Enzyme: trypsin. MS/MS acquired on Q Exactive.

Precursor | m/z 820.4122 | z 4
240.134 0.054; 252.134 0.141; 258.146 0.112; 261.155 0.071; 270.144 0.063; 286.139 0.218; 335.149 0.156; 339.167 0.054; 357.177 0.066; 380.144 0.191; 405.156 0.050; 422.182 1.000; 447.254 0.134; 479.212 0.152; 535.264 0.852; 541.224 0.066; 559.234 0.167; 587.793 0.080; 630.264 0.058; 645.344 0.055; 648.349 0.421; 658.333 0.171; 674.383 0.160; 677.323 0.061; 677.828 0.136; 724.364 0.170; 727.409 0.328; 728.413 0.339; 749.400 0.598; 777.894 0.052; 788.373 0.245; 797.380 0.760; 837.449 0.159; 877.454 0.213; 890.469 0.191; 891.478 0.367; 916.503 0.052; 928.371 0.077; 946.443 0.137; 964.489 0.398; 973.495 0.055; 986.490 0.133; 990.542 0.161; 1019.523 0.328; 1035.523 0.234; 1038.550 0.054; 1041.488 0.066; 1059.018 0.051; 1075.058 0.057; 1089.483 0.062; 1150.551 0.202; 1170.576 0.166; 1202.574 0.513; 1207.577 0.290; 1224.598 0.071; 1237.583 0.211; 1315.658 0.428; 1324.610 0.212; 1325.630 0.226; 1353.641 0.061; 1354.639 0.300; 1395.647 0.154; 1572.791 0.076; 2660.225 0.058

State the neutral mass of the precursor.
In daltons, 3277.620, from (m/z − 1.00728) × 4.

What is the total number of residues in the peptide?
30 amino acid residues.

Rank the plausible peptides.
#1 SEYVYKFDGLLLSGLPTASSDASQTLISC[Carbamidomethyl]R (99%)

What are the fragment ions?
y2 at 335.149, y3 at 422.182, y4 at 535.264, y5 at 648.349, y6 at 749.400, y7 at 877.454, y8 at 964.489, y9 at 1035.523, y10 at 1150.551, y11 at 1237.583, y12 at 1324.610, y13 at 1395.647, y15++ at 797.380, b3 at 380.144, b4 at 479.212, b9 at 1089.483, b10 at 1202.574, b11 at 1315.658, b11++ at 658.333, b14 at 1572.791, y3-NH3 at 405.156, y15-H2O++ at 788.373, y19-H2O++ at 973.495, b14-H2O++ at 777.894, int. LSG-H2O at 240.134, int. PTA-H2O at 252.134, int. LSG at 258.146, int. PTA at 270.144, int. DGL at 286.139, int. PTAS at 357.177, int. PTASSD at 559.234